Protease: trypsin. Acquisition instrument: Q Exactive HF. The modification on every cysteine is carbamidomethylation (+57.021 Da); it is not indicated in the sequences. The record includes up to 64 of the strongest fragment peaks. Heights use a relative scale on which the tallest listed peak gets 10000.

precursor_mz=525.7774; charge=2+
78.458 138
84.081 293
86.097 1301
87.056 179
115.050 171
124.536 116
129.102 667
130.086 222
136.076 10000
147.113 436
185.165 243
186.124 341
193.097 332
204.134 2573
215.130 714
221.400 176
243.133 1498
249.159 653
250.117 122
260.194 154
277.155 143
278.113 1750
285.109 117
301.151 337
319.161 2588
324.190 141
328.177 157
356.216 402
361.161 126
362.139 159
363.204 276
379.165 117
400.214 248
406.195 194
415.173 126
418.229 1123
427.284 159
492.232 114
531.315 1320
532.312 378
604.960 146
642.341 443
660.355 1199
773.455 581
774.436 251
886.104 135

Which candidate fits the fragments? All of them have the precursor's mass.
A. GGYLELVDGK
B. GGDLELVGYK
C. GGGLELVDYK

GGYLELVDGK, candidate A. Matching the b and y ions to the spectrum gives 8 for A, 2 for B and 2 for C.

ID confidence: very strong
Labelled peaks: 84.08 is imm(K-NH3), 86.10 is imm(L/I), 87.06 is a2, 115.05 is b2, 129.10 is y1-H2O, 130.09 is y1-NH3, 136.08 is imm(Y), 147.11 is y1, 186.12 is y2-H2O, 204.13 is y2, 243.13 is LE internal, 249.16 is YL-CO internal, 250.12 is a3, 277.16 is YL internal, 278.11 is b3, 301.15 is y3-H2O, 319.16 is y3, 356.22 is LEL internal, 400.21 is y4-H2O, 406.20 is YLE internal, 418.23 is y4, 531.32 is y5, 642.34 is y6-H2O, 660.36 is y6